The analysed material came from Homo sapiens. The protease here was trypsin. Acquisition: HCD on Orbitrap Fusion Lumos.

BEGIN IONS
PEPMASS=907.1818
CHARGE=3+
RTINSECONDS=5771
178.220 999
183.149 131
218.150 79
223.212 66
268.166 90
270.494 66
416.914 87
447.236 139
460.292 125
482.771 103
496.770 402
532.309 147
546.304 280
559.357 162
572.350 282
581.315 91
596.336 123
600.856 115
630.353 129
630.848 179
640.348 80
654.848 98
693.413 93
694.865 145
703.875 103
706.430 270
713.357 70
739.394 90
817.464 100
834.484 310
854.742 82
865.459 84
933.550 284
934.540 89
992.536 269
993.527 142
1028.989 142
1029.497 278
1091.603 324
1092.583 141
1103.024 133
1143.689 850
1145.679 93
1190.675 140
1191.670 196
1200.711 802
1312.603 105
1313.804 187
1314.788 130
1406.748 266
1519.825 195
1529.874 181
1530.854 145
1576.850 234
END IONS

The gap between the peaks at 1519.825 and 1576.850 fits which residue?
The match is glycine (G): gap 57.025, residue mass 57.021.

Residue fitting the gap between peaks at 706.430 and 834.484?
The observed gap, 128.054, agrees with the residue mass of glutamine (Q), 128.059.

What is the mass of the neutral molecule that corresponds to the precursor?
2718.524 Da = 3 × (m/z − 1.00728).

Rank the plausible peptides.
VPFIHVGNQVVSELGPIVQFVK(+114.04)AK, very high

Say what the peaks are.
y9 (1143.689), y10 (1200.711), b9^2 (496.770), b10 (1091.603), y6 (834.484), y7 (933.550), y9^2 (572.350), b10^2 (546.304), y5 (706.430), b9 (992.536), b13 (1406.748), b15 (1576.850), b11+i (1191.670), b14 (1519.825), y11 (1313.804), y13 (1529.874), b12-NH3^2 (630.848), y4 (559.357), b13-H2O^2 (694.865), b11 (1190.675), b12-H2O^2 (630.353), y3 (460.292), y10^2 (600.856), b13^2 (703.875), y6-NH3 (817.464), b6 (693.413), int. LGP (268.166), y2 (218.150)

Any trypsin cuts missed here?
Missed sites: 0.

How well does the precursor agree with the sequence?
The deviation from the calculated m/z of 907.1813 is +0.5 ppm.

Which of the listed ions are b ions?
b6, b9, b10, b11, b13, b14 and b15.